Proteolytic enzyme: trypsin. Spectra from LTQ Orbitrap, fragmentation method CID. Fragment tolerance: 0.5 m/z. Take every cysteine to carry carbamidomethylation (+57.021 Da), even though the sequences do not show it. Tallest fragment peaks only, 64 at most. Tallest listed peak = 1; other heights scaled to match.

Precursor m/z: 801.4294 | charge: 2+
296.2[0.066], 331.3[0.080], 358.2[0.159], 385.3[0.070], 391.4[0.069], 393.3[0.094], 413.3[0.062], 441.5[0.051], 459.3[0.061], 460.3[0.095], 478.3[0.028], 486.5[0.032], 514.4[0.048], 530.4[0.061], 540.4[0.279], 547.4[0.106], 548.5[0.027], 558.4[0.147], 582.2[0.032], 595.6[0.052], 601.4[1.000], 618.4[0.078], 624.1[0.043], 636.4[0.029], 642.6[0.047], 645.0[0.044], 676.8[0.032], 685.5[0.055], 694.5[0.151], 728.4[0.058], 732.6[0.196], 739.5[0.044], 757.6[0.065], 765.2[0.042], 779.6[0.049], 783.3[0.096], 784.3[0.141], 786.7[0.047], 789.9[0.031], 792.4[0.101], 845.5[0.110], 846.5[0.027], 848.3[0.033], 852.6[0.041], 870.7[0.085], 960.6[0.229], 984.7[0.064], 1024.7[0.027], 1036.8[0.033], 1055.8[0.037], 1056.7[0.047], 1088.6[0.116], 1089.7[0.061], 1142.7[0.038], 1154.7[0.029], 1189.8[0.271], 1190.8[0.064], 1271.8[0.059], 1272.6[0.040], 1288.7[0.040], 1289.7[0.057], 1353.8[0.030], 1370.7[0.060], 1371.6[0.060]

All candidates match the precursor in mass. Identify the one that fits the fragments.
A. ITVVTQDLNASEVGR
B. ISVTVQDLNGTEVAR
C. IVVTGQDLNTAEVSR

Option A.

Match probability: 99%
Ion assignments: 331.3: y3, 413.3: b4, 460.3: y4, 486.5: a5, 514.4: b5, 530.4: y5-NH3, 547.4: y5, 548.5: y5+i, 601.4: y6-NH3, 618.4: y6, 642.6: b6, 645.0: y12²⁺, 694.5: y13²⁺, 732.6: y7, 739.5: b7-H2O, 757.6: b7, 792.4: prec-H2O²⁺, 845.5: y8, 846.5: y8+i, 852.6: b8-H2O, 870.7: b8, 960.6: y9, 984.7: b9, 1055.8: b10, 1088.6: y10, 1089.7: y10+i, 1142.7: b11, 1189.8: y11, 1190.8: y11+i, 1288.7: y12, 1353.8: b13-NH3